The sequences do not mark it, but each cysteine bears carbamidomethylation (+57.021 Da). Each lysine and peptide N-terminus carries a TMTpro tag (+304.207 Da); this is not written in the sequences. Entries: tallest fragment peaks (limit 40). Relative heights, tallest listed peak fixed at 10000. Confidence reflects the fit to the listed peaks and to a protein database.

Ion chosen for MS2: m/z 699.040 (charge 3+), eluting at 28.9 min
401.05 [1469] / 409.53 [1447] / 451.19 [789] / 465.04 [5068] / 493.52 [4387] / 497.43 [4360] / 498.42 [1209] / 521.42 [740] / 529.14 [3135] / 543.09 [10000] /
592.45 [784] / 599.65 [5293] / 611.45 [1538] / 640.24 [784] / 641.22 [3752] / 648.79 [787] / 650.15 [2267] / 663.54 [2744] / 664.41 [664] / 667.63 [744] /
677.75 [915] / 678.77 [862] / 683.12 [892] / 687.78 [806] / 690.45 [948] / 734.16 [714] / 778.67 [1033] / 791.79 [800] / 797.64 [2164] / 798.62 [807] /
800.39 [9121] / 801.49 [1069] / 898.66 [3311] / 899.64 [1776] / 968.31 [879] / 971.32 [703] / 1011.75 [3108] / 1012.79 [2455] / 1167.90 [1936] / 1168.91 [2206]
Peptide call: SEAAHQGVITWNPPQR
Probability: 99%
Bond coverage: 10 of 15
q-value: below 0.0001
Protein match: Receptor-type tyrosine-protein phosphatase C (PTPRC, P08575)
Location: 402-417
Protein's organism: Homo sapiens
Neutral mass: 2094.098 Da
Residues the ladder does not order: S1-E2, G7-V8, P13-R16
Labelled peaks: y4+ (497.43) | y5+ (611.45) | y6+ (797.64) | y7+ (898.66) | y8+ (1011.75) | y10+ (1167.90) | y11++ (648.79) | b2+ (521.42) | b3+ (592.45) | b4+ (663.54) | b5++ (401.05) | b6++ (465.04) | b8++ (543.09) | b9++ (599.65) | b10++ (650.15) | b12++ (800.39) | b10-H2O++ (641.22) | b11-H2O++ (734.16) | a2+ or b7++ (493.52) | y4+ iso1 (498.42) | b4+ iso1 (664.41) | y6+ iso1 (798.62) | y7+ iso1 (899.64) | y8+ iso1 (1012.79)

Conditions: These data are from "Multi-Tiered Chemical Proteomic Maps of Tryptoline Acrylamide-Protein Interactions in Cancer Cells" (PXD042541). The sample was obtained from Homo sapiens. Sample conditions: strain: Ramos; material: cells. Enzymatic digestion was performed using trypsin. Spectra were acquired by CID fragmentation. Expect fragment mass errors of up to 0.5 m/z.